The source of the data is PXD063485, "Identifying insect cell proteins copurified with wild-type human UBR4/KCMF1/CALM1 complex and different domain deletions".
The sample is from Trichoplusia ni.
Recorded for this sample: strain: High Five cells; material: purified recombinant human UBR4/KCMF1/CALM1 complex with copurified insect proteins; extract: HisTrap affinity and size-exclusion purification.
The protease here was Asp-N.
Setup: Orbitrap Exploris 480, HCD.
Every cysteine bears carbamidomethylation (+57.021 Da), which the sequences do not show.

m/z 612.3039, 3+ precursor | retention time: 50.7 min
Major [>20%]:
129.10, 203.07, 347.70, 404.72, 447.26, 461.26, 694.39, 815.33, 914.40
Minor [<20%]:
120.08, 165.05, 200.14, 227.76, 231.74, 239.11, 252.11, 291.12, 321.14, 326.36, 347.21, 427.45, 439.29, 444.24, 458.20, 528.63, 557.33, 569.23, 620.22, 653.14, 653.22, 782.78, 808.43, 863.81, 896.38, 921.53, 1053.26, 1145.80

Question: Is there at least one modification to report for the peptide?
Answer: The answer is no.

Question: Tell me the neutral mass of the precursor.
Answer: From (m/z − 1.00728) × 3 we get 1833.890 Da.

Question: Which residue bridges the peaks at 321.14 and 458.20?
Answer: The step is 137.06; histidine (H) has residue mass 137.06 and matches it.

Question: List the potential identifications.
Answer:
- DSKLIHNLVNDQHTNS	99%

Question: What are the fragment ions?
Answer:
203.07 → b2
239.11 → int. HT
252.11 → int. HN
321.14 → y3
347.70 → b6++
404.72 → b7++
444.24 → b4
458.20 → y4
461.26 → b8++
557.33 → b5
569.23 → y5-NH3
694.39 → b6
808.43 → b7
815.33 → y7
896.38 → y8-H2O
914.40 → y8
921.53 → b8

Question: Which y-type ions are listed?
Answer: y3, y4, y7 and y8.